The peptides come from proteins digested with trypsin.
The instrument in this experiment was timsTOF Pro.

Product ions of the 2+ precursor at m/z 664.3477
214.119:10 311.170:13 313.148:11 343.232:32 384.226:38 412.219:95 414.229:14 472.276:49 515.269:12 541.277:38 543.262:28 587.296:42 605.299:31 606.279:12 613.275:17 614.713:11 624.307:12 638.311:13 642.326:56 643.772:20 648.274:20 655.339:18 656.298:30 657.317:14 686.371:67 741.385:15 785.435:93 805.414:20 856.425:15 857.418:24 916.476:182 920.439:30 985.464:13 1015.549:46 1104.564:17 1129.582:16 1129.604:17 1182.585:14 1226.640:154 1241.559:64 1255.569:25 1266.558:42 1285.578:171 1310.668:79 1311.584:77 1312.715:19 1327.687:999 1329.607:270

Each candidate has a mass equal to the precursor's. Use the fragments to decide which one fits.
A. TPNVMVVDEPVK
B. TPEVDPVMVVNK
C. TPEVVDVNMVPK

TPNVMVVDEPVK, option A. Counting the matched b and y ions gives 16 for A, 2 for B and 4 for C.

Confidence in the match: very high
Fragment assignments: 343.23: y3; 472.28: y4; 587.30: y5; 686.37: y6; 785.44: y7; 916.48: y8; 1015.55: y9; 1129.58: y10; 1226.64: y11; 313.15: b3; 412.22: b4; 543.26: b5; 642.33: b6; 741.39: b7; 856.43: b8; 985.46: b9; 384.23: y7-H2O(2+); 624.31: b6-H2O; 655.34: precursor-H2O(2+); 1327.69: precursor; 311.17: PNV internal; 541.28: PNVMV internal